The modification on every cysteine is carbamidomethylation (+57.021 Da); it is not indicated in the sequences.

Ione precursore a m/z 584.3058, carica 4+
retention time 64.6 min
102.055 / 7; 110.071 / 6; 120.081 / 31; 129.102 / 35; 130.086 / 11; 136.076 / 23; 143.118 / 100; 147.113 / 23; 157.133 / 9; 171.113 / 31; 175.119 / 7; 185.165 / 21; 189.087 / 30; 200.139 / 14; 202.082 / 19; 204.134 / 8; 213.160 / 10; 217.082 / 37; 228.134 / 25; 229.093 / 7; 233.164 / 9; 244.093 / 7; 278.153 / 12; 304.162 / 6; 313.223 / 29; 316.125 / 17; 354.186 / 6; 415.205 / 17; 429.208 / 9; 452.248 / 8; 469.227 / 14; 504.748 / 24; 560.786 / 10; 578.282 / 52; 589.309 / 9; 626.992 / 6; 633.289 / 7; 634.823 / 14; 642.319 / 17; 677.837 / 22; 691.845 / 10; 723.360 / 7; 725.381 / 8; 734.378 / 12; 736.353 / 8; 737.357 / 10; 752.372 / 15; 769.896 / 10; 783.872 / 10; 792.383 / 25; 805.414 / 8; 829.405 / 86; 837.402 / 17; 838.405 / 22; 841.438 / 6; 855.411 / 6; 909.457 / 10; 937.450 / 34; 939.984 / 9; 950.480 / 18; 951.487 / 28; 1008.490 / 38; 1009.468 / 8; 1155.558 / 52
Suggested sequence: IVNEPTAAALAYGIDKAN(+0.98)KDMK
Confidence: 0.80
Precursor neutral mass: 2333.194 Da
Ion assignments:
102.055 / 7 (Imm-E); 110.071 / 6 (?); 120.081 / 31 (?); 129.102 / 35 (y1-H2O); 130.086 / 11 (y1-NH3); 136.076 / 23 (Imm-Y); 143.118 / 100 (?); 147.113 / 23 (y1); 157.133 / 9 (?); 171.113 / 31 (?); 175.119 / 7 (?); 185.165 / 21 (a2); 189.087 / 30 (?); 200.139 / 14 (?); 202.082 / 19 (?); 204.134 / 8 (?); 213.160 / 10 (b2); 217.082 / 37 (?); 228.134 / 25 (?); 229.093 / 7 (?); 233.164 / 9 (?); 244.093 / 7 (?); 278.153 / 12 (y2); 304.162 / 6 (?); 313.223 / 29 (?); 316.125 / 17 (?); 354.186 / 6 (?); 415.205 / 17 (?); 429.208 / 9 (?); 452.248 / 8 (?); 469.227 / 14 (?); 504.748 / 24 (?); 560.786 / 10 (y10^2); 578.282 / 52 (?); 589.309 / 9 (?); 626.992 / 6 (y18^3); 633.289 / 7 (?); 634.823 / 14 (?); 642.319 / 17 (y11^2); 677.837 / 22 (y12^2); 691.845 / 10 (?); 723.360 / 7 (?); 725.381 / 8 (b7); 734.378 / 12 (y13^2); 736.353 / 8 (?); 737.357 / 10 (?); 752.372 / 15 (?); 769.896 / 10 (y14^2); 783.872 / 10 (?); 792.383 / 25 (?); 805.414 / 8 (y15^2); 829.405 / 86 (?); 837.402 / 17 (?); 838.405 / 22 (?); 841.438 / 6 (b17-NH3^2); 855.411 / 6 (?); 909.457 / 10 (?); 937.450 / 34 (?); 939.984 / 9 (y18^2); 950.480 / 18 (?); 951.487 / 28 (?); 1008.490 / 38 (?); 1009.468 / 8 (?); 1155.558 / 52 (?)

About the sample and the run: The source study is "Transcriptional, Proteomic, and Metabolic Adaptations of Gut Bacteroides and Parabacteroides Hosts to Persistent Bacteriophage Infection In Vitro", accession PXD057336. The proteins had been digested by trypsin. How were the spectra acquired? On Orbitrap Exploris 480, using HCD.